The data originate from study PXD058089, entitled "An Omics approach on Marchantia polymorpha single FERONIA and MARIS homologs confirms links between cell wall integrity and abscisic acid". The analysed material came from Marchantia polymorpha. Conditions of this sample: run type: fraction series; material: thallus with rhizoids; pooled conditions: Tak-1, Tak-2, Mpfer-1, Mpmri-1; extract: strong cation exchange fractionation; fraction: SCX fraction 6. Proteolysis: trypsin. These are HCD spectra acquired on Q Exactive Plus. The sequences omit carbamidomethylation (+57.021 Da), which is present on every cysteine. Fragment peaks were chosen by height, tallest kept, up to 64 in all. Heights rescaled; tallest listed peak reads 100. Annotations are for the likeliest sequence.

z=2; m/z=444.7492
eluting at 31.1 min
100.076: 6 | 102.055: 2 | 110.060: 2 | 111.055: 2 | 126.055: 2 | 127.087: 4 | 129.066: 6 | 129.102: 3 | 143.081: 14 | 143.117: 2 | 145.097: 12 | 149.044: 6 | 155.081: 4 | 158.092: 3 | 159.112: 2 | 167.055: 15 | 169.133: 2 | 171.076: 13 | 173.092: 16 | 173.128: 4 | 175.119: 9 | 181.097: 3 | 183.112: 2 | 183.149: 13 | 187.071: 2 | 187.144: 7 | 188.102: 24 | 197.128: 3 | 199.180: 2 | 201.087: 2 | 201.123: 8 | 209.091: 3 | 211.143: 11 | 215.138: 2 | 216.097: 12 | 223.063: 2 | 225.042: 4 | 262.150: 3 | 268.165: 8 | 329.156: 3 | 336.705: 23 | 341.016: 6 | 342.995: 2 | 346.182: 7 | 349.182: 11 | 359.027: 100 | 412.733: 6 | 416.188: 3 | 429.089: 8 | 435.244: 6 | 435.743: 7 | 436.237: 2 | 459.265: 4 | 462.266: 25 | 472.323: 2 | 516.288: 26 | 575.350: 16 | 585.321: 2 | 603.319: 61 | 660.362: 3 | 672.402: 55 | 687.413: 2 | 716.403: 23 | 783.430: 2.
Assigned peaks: 175.119 -> y_1, 346.182 -> y_3, 459.265 -> y_4, 516.288 -> y_5, 603.319 -> y_6, 716.403 -> y_7, 173.092 -> b_2, 158.092 -> y_1-NH3, 329.156 -> y_3-NH3, 155.081 -> b_2-H2O, 268.165 -> b_3-H2O, 145.097 -> a_2, 435.743 -> p-H2O++, 436.237 -> p-NH3++
Putative peptide: ATISGLGNR
Assignment confidence: 0.99
Calculated monoisotopic mass: 887.4825 Da
Precursor error: +1.5 ppm
Share of listed intensity explained: 29%
Cleavages seen: 6 of 8
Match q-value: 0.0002
Observed mass: 887.484 Da
Order not shown by the fragments: A1-T2, G7-N8